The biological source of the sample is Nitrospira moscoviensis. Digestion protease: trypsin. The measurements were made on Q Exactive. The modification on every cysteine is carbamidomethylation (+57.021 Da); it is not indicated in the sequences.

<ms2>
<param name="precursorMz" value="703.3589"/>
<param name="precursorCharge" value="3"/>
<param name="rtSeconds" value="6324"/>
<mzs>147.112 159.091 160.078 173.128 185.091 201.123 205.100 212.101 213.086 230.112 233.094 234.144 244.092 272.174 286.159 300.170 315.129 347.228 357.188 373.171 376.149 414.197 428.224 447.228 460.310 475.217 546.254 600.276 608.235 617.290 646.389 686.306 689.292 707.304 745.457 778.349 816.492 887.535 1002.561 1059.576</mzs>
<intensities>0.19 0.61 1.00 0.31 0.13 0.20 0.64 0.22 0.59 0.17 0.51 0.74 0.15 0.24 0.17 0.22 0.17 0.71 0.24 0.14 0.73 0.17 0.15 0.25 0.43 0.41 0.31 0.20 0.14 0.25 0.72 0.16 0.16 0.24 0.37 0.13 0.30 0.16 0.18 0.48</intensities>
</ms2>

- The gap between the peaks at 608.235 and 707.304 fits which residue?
  They sit 99.069 apart, and that matches valine (V) (residue mass 99.068).

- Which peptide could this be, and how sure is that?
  {"MTPDYVAASLGDAAVWILSK": "high, 99%"}

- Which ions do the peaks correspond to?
  147.112 [y1+], 159.091 [imm W], 173.128 [internal-SL-CO], 185.091 [internal-PD-CO], 201.123 [internal-SL], 205.100 [a2+], 212.101 [internal-AAS-H2O], 213.086 [internal-PD], 230.112 [internal-AAS], 233.094 [b2+], 234.144 [y2+], 244.092 [internal-GDA], 272.174 [internal-WI-CO], 300.170 [internal-WI], 315.129 [internal-GDAA], 347.228 [y3+], 357.188 [internal-AVW], 373.171 [internal-SLGD], 376.149 [internal-PDY], 428.224 [internal-AAVW], 460.310 [y4+], 475.217 [internal-PDYV], 546.254 [internal-PDYVA], 608.235 [b5+], 617.290 [internal-PDYVAA], 646.389 [y5+], 689.292 [b6-H2O+], 707.304 [b6+], 745.457 [y6+], 816.492 [y7+], 887.535 [y8+], 1002.561 [y9+], 1059.576 [y10+]

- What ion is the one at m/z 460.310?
  That peak, m/z 460.310, is y4+: the last 4 residues (ILSK), charge 1+.

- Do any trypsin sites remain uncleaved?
  No, none.

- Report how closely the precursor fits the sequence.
  Theoretical m/z 703.3626; mass error -5.3 ppm.